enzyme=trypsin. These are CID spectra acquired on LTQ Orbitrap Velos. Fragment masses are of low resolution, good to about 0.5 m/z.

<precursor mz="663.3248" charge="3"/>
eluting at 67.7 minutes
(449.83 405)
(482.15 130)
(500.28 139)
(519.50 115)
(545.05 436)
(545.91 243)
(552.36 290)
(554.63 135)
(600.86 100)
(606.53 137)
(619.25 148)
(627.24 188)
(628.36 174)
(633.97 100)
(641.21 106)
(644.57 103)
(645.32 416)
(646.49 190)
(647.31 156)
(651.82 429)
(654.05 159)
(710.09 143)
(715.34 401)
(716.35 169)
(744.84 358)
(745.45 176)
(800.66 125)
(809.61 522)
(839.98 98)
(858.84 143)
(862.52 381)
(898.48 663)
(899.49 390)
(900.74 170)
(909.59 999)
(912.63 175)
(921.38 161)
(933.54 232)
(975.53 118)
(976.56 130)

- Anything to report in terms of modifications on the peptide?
  Nope.

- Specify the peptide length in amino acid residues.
  It contains 17 residues.

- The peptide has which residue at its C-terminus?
  Lysine, i.e. K.

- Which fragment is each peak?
  552.36 y4; 715.34 y5; 862.52 y6; 933.54 y7; 744.84 y12++; 809.61 y13++; 858.84 y14++; 909.59 y15++; 500.28 b5; 839.98 b15++; 921.38 b16++; 519.50 b10-H2O++; 710.09 b13-H2O++; 912.63 b16-H2O++; 716.35 y5 M+1

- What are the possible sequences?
  GITVEPSEIEAFYNQYK [99%]

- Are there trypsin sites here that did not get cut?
  No missed sites.

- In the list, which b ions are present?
  b5, b15 and b16.

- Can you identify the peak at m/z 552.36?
  You are looking at y4 at m/z 552.36, which corresponds to the last 4 residues (NQYK), charge 1+.

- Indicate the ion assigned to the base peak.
  That's y15++ at m/z 909.59, in other words the last 15 residues (TVEPSEIEAFYNQYK), charge 2+.